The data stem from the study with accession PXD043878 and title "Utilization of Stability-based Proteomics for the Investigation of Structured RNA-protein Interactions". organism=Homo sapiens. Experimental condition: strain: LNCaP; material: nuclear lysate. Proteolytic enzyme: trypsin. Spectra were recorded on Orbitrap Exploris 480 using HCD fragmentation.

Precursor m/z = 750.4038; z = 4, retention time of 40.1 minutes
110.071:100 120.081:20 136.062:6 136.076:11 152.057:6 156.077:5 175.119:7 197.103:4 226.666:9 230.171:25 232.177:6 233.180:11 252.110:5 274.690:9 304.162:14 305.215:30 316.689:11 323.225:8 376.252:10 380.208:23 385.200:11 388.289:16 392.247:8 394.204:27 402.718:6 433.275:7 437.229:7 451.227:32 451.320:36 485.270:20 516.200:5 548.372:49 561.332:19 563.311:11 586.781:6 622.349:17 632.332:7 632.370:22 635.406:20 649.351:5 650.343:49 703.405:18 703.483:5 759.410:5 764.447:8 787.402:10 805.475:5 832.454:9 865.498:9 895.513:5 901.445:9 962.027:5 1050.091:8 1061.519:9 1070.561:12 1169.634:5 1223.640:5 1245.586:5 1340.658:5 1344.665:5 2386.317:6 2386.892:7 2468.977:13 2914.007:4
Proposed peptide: (tmtpro)-GGSGSHNWGTVK(tmtpro)DELTESPK(tmtpro) (near certain)
Formula: C112[13C]21H211N29[15N]6O42
Mass error: -3.9 ppm
Intensity explained: 52%
Order not fixed by the main ion series: G1-G4, W8-T10, K12-L15
Peak assignments: 110.071 (Imm-H), 252.110 (internal HN), 274.690 (y2^2), 305.215 (whole tag), 385.200 (b6-H2O^2), 394.204 (b6^2), 451.227 (b7^2), 451.320 (y1), 548.372 (y2), 563.311 (b4), 622.349 (a5), 632.332 (b5-H2O), 635.406 (y3), 650.343 (b5), 759.410 (a6), 764.447 (y4), 787.402 (b6), 865.498 (y5), 901.445 (b7), 1245.586 (b10), 1344.665 (b11)